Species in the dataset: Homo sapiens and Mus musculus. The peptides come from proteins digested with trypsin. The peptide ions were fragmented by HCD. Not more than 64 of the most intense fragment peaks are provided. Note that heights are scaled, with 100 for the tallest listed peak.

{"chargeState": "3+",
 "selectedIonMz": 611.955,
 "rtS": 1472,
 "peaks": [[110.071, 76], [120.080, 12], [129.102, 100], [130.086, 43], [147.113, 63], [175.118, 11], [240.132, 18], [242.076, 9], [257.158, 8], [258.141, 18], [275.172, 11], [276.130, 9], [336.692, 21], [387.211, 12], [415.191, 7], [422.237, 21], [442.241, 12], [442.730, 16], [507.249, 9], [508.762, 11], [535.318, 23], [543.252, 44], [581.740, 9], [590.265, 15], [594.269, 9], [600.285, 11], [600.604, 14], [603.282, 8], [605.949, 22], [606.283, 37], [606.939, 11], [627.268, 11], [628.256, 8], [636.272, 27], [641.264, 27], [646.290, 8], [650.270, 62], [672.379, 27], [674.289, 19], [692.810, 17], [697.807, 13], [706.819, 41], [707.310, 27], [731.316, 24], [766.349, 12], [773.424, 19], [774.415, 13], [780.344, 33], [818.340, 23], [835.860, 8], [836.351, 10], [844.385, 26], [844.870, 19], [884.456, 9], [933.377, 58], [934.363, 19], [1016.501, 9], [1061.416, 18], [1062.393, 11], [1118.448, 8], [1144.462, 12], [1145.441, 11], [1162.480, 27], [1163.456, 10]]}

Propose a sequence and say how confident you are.
EREQMGSDQTHLFQK
Match confidence: 98%
Other contenders: none close

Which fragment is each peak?
imm. H = 110.071 | imm. F = 120.080 | y1-18 = 129.102 | y1-17 = 130.086 | y1 = 147.113 | y2-18 = 257.158 | y2-17 = 258.141 | y2 = 275.172 | int FQ = 276.130 | y5^2 = 336.692 | y6^2 = 387.211 | b3 = 415.191 | y3 = 422.237 | y7-18^2 = 442.241 | y7-17^2 = 442.730 | y8^2 = 508.762 | y4 = 535.318 | b4 = 543.252 | b10^2 = 581.740 | precursor-18^3 = 605.949 | precursor-17^3 = 606.283 | b11-18^2 = 641.264 | a5 = 646.290 | b11^2 = 650.270 | y5 = 672.379 | b5 = 674.289 | b12-18^2 = 697.807 | b12^2 = 706.819 | b6 = 731.316 | y13-17^2 = 766.349 | y6 = 773.424 | b13^2 = 780.344 | b7 = 818.340 | b14-17^2 = 835.860 | b14^2 = 844.385 | y7-17 = 884.456 | b8 = 933.377 | y8 = 1016.501 | b9 = 1061.416 | b10-18 = 1144.462 | b10-17 = 1145.441 | b10 = 1162.480

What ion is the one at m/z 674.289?
The signal at m/z 674.289 corresponds to b5, namely the first 5 residues (EREQM), charge 1+.

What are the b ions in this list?
b3, b4, b5, b6, b7, b8, b9, b10, b11, b12, b13 and b14.

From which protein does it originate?
Late secretory pathway protein AVL9 homolog (Avl9, Q80U56, Mus musculus), residues 347 to 361.

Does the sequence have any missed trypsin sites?
Missed after R2; count 1.